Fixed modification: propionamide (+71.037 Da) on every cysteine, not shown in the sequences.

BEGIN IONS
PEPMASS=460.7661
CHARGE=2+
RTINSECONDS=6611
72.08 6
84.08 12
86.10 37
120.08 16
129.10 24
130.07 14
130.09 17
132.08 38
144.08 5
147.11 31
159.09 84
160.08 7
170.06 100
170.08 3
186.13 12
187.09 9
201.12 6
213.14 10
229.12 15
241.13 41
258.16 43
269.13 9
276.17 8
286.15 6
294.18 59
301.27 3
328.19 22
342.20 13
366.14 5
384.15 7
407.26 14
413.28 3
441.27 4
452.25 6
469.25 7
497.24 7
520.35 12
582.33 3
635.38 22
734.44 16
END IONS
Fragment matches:
72.08 → immonium V
84.08 → immonium K-NH3
86.10 → immonium L/I
120.08 → immonium F
129.10 → y_1-H2O
130.09 → y_1-NH3
147.11 → y_1
159.09 → immonium W
201.12 → int. DL-CO
229.12 → int. DL
258.16 → a_2
276.17 → y_2-H2O
286.15 → b_2
294.18 → y_2
328.19 → int. VDL
342.20 → int. DLI
407.26 → y_3
441.27 → int. VDLI
452.25 → prec-NH3^2+
520.35 → y_4
635.38 → y_5
734.44 → y_6
Proposed peptides: {"WVDLIFK": "very strong"}
Calculated monoisotopic mass: 919.5167 Da
Precursor mass error: +1.0 ppm
Bonds covered: 6 of 6
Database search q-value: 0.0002
Observed mass: 919.518 Da

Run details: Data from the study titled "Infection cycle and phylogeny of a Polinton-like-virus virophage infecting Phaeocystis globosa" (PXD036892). The sample: method: Q Exactive HF. Digestion: trypsin. For these spectra the fragmentation method was HCD.